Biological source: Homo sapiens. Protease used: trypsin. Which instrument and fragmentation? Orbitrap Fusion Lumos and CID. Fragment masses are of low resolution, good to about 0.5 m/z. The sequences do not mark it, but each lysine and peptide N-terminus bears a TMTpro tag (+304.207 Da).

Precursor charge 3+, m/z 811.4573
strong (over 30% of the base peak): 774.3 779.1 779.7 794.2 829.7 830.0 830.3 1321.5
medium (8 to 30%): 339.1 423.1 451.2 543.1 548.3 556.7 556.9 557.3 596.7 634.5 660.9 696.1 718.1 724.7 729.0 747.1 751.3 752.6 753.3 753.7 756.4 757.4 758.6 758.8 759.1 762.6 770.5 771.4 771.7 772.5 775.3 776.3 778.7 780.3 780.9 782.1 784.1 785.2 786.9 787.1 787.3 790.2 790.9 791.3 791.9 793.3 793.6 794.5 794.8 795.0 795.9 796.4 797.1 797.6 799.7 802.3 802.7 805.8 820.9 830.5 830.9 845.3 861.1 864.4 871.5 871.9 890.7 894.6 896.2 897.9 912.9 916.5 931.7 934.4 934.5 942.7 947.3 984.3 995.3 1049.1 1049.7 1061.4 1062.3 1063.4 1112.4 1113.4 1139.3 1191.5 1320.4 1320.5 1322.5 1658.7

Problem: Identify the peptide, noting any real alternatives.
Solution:
#1 AATTTLAQEEPVAAPEPK	99%

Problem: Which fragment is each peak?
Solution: 774.3 [y4+] | 830.3 [b14++] | 794.2 [b13++] | 775.3 [y4+ 13C] | 1320.5 [b10+] | 548.3 [y2+] | 660.9 [b10++] | 758.8 [b12++] | 1112.4 [y8+] | 845.3 [y5+] | 1191.5 [b9+] | 451.2 [y1+] | 934.4 [b7+] | 556.7 [y8++] | 1658.7 [b14+] | 916.5 [y6+] | 1113.4 [y8+ 13C] | 820.9 [b14-H2O++]

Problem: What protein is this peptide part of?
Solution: Serine/arginine repetitive matrix protein 1 (SRRM1, Q8IYB3), residues 852 to 869.

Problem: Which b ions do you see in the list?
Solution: b7, b9, b10, b12, b13 and b14.

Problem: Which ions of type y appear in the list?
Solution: y1, y2, y4, y5, y6 and y8.